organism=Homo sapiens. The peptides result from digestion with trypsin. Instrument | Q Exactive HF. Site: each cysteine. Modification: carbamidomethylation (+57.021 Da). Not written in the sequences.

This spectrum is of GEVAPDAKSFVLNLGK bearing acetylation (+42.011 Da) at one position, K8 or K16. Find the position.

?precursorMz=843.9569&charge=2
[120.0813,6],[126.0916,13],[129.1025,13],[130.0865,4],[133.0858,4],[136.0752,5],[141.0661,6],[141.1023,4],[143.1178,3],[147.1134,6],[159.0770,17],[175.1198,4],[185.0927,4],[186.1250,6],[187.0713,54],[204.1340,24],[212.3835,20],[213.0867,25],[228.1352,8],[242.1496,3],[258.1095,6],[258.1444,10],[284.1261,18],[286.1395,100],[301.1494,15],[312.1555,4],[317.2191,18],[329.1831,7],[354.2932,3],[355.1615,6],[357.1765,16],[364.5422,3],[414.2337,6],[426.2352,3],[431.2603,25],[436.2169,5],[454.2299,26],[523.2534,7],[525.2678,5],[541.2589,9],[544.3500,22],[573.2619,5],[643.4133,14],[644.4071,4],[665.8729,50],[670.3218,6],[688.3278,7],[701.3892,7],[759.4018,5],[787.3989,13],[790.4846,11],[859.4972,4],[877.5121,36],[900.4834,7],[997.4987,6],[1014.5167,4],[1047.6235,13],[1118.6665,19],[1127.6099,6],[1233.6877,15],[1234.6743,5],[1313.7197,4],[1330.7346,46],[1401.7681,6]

Modified at K8: GEVAPDAK[Acetyl]SFVLNLGK. The fragment evidence, y2 at 204.1340, y4 at 431.2603 and y8 at 877.5121, agrees with K8 but not with K16.

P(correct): 0.99
Identified fragments:
imm(F) 120.08
imm(K(ac)-NH3) 126.09
y1-H2O 129.10
y1-NH3 130.09
imm(K(ac)) 143.12
y1 147.11
a2 159.08
internal PD-CO 185.09
y2-H2O 186.13
b2 187.07
y2 204.13
internal PD 213.09
internal LN 228.14
internal AK[Acetyl] 242.15
a3 258.14
internal APD 284.13
b3 286.14
y3 317.22
a4 329.18
internal APDA 355.16
b4 357.18
y4-NH3 414.23
a5 426.24
y4 431.26
b5-H2O 436.22
b5 454.23
internal PDAK[Acetyl]S 541.26
y5 544.35
y6 643.41
y12²⁺ 665.87
internal PDAK[Acetyl]SF 688.33
y13²⁺ 701.39
y7 790.48
y8-H2O 859.50
y8 877.51
y9 1047.62
y10 1118.67
y11 1233.69
y12-NH3 1313.72
y12 1330.73
y13 1401.77